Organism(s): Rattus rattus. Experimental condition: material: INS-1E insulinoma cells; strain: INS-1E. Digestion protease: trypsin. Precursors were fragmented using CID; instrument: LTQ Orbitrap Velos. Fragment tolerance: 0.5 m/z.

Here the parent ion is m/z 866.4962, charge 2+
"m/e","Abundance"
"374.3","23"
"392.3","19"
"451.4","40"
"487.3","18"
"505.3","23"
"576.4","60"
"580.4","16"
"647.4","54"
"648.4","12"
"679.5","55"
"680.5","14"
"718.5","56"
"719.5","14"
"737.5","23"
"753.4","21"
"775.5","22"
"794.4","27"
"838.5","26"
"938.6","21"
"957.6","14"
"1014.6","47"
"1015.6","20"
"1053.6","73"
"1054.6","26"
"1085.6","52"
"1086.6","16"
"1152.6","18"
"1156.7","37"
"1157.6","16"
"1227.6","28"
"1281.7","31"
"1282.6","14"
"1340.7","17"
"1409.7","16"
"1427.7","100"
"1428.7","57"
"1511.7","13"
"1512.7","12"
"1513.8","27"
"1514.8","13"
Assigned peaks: y1 (451.4) | y2 (580.4) | y3 (679.5) | y4 (794.4) | y5 (957.6) | y6 (1014.6) | y7 (1085.6) | y8 (1156.7) | y9 (1227.6) | y10 (1340.7) | b1 (392.3) | b2 (505.3) | b3 (576.4) | b4 (647.4) | b5 (718.5) | b6 (775.5) | b7 (938.6) | b8 (1053.6) | b9 (1152.6) | b10 (1281.7) | b2-H2O (487.3) | b4 isotope (648.4) | y3 isotope (680.5) | b5 isotope (719.5) | y6 isotope (1015.6) | b8 isotope (1054.6) | y7 isotope (1086.6) | y8 isotope (1157.6) | b10 isotope (1282.6)
Likeliest peptide: (+304.21)-SLAAAGYDVEK(+304.21)
Posterior probability: 90%
Other contenders: none
Modifications: an iTRAQ 8-plex tag on the N-terminus and an iTRAQ 8-plex tag on K11 | Calculated monoisotopic mass: 1730.9664 Da | Precursor error: +6.6 ppm | Matched intensity: 72% | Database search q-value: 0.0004 | Protein match: Histone H1.1 (H1-1, D4A3K5) | Observed mass: 1730.978 Da